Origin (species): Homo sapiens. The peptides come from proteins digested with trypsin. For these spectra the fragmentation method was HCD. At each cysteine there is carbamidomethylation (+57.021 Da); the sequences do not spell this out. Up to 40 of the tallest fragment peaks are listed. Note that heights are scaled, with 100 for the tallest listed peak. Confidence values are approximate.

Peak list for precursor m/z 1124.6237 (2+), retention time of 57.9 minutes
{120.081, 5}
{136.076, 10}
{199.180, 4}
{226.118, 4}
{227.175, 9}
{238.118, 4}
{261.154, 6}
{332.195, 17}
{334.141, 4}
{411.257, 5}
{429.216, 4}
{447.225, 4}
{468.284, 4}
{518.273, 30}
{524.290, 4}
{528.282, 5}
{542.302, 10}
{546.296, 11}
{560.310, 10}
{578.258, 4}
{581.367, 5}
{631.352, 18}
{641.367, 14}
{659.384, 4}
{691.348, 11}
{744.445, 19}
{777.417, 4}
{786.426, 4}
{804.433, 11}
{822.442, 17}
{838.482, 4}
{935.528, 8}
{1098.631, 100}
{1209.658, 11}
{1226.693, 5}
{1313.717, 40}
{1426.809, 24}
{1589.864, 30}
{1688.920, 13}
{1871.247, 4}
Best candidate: LLTTMVYLSQPGTVLLWANK
Chance of being right: 99%
Chemical formula: C105H170N24O28S | Error: -0.4 ppm | Explained intensity: 88% | Bonds covered: 12 of 19 | From protein: Protein-lysine methyltransferase METTL21C (METTL21C, Q5VZV1) | Protein positions: 205-224
Fragment assignments: 136.076 -> imm Y; 199.180 -> a2; 226.118 -> int(QP); 227.175 -> b2; 261.154 -> y2; 332.195 -> y3; 334.141 -> int(TTM); 411.257 -> b4-H2O; 447.225 -> int(LTTM); 468.284 -> int(PGTVL); 518.273 -> y4; 542.302 -> b5-H2O; 560.310 -> b5; 581.367 -> int(PGTVLL); 631.352 -> y5; 641.367 -> b6-H2O; 659.384 -> b6; 744.445 -> y6; 786.426 -> y14-H2O²⁺; 804.433 -> b7-H2O; 822.442 -> b7; 935.528 -> b8; 1098.631 -> y10; 1209.658 -> y11-NH3; 1226.693 -> y11; 1313.717 -> y12; 1426.809 -> y13; 1589.864 -> y14; 1688.920 -> y15